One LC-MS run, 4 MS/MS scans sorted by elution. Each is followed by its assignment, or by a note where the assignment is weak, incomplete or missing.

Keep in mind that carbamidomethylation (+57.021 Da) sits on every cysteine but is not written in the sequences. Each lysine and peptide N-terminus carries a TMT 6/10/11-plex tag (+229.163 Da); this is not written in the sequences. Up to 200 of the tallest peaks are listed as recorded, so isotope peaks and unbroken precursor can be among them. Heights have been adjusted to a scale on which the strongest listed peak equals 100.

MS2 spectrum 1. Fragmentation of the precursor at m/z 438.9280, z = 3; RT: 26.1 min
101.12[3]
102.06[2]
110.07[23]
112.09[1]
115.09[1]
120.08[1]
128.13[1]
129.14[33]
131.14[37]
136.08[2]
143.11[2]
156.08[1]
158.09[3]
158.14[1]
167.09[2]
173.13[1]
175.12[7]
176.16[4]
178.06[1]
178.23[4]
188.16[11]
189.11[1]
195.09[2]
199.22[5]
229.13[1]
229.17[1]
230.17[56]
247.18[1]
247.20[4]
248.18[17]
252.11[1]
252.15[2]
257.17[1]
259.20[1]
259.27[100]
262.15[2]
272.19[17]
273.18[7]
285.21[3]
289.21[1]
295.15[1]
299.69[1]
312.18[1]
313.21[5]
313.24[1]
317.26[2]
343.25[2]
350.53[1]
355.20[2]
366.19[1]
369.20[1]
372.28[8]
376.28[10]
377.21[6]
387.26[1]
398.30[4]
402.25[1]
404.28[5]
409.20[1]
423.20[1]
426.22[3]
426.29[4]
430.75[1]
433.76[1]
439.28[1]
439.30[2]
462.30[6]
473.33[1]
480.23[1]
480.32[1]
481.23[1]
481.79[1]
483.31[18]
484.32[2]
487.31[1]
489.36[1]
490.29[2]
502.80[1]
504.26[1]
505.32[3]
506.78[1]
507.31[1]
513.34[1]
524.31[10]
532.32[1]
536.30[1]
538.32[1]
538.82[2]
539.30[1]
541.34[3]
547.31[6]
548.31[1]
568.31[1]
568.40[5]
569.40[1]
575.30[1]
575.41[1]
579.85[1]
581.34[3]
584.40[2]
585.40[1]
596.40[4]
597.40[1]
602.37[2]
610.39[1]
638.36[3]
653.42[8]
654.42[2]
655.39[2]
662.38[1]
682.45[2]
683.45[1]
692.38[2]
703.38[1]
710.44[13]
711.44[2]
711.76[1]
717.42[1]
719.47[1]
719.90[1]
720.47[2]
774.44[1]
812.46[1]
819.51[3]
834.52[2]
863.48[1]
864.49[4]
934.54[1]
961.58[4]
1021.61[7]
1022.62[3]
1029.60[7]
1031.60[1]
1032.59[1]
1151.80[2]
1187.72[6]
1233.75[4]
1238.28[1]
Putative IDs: unassigned

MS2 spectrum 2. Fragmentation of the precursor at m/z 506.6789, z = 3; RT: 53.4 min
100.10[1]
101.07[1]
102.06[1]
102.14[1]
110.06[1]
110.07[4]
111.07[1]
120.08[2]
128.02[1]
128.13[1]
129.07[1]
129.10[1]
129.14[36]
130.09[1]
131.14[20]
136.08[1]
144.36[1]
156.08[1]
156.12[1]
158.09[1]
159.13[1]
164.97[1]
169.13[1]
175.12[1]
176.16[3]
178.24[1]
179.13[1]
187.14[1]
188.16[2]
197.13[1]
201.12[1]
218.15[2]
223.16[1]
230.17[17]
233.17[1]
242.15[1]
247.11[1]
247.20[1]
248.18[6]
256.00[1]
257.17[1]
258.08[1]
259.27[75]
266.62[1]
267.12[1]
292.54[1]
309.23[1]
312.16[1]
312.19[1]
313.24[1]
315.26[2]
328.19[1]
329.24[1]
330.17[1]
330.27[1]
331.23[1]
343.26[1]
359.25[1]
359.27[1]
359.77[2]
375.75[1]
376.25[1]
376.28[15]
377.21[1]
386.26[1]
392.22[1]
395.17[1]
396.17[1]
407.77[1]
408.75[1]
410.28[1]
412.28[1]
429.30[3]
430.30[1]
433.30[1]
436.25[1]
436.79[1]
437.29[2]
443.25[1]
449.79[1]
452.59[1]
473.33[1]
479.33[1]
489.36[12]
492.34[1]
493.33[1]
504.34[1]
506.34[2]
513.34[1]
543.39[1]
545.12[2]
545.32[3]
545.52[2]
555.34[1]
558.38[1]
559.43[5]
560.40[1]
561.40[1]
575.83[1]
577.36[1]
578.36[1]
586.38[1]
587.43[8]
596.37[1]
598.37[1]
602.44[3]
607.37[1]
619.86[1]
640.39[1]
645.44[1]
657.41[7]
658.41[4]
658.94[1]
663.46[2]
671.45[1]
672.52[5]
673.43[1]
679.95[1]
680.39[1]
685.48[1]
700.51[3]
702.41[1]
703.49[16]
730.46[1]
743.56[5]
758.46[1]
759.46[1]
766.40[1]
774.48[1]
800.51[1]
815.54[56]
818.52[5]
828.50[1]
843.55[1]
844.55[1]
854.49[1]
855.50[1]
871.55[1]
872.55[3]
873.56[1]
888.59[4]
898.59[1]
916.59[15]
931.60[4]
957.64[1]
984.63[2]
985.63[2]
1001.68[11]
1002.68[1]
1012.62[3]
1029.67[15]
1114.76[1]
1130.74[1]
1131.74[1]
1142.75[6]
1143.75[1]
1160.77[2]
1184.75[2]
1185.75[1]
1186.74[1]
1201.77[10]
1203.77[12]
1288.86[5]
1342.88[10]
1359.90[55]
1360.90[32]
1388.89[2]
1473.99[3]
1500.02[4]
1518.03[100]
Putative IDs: {"KLSELLK": "tentative, 40%", "KISEIIK": "tentative, 40%", "none of these": "speculative, 20%"}
Fragment matches for the leading candidate:
y1 376.28
y2 489.36
y3 602.44
y5 818.52
y6 931.60
b1 587.43
b2 700.51
b4 916.59
b5 1029.67
b6 1142.75
y1-NH3 359.25
y5-H2O 800.51
b4-H2O 2+ 449.79
a1 559.43
a2 672.52
a4 888.59
a5 1001.68
a6 1114.76
precursor 1518.03
Imm-E 102.06
intact tag 230.17
reporter ion 128.13
reporter ion 129.14
reporter ion 131.14
a5 13C 1002.68
b6 13C 1143.75

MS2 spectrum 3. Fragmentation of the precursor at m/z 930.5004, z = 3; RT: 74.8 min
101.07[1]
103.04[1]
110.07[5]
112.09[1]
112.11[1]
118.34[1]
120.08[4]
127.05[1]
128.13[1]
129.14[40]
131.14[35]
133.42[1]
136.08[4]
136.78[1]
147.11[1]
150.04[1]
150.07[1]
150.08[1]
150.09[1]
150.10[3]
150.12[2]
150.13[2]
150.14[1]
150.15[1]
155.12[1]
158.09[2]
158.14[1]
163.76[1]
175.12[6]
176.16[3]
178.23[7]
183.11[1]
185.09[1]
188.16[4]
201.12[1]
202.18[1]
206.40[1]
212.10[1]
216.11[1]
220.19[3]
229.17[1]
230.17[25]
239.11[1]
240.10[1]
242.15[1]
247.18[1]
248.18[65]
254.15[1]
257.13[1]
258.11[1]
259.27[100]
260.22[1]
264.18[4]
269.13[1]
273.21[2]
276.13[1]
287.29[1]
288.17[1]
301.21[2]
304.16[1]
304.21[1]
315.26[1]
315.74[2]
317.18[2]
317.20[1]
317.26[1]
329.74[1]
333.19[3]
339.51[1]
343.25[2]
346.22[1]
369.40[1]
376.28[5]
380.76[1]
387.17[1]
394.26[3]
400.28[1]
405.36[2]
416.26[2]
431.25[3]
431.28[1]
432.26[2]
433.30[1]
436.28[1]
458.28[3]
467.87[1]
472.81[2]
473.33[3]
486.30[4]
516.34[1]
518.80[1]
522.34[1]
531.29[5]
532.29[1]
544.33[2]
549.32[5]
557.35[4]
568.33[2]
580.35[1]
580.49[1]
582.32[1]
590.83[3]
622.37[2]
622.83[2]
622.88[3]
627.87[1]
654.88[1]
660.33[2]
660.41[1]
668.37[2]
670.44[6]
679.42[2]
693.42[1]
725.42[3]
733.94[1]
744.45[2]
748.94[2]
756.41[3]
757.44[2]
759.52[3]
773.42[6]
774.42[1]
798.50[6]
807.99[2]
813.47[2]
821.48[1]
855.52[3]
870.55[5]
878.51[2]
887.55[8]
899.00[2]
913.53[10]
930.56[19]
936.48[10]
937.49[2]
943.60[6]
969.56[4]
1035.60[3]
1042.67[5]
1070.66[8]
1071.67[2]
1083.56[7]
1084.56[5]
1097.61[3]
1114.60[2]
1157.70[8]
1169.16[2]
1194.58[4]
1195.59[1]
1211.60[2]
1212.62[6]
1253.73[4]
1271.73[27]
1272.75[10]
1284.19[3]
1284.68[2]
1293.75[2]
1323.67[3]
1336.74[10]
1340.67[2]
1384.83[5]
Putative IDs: none found
Part of the spectrum fits: AKEM(ox)TVSNIQQFYLEVQER/3 at m/z 929.83, with y1 175.12, y2 304.16, y4 531.29, y5 660.33, y7 936.48, b5 1035.60, y9 1211.60

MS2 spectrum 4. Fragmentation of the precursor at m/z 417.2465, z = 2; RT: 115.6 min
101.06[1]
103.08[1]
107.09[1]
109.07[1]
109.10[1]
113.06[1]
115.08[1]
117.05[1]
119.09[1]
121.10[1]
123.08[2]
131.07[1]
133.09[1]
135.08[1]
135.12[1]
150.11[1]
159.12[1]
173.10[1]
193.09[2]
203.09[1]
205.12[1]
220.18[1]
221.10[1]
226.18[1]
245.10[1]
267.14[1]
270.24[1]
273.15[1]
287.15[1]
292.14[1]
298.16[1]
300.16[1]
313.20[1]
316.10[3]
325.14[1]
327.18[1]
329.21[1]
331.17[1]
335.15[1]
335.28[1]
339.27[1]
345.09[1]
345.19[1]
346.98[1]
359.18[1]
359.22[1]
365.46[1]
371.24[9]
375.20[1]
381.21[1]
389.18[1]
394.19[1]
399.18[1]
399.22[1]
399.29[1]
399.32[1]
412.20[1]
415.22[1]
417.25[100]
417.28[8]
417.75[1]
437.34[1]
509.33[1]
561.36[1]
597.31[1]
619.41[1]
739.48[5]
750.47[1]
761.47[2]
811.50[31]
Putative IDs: no reliable match

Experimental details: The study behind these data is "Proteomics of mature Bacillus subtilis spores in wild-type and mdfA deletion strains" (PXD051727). Organism of origin: Bacillus subtilis PY79. The proteins were cleaved with trypsin. Spectra were acquired on Orbitrap Fusion.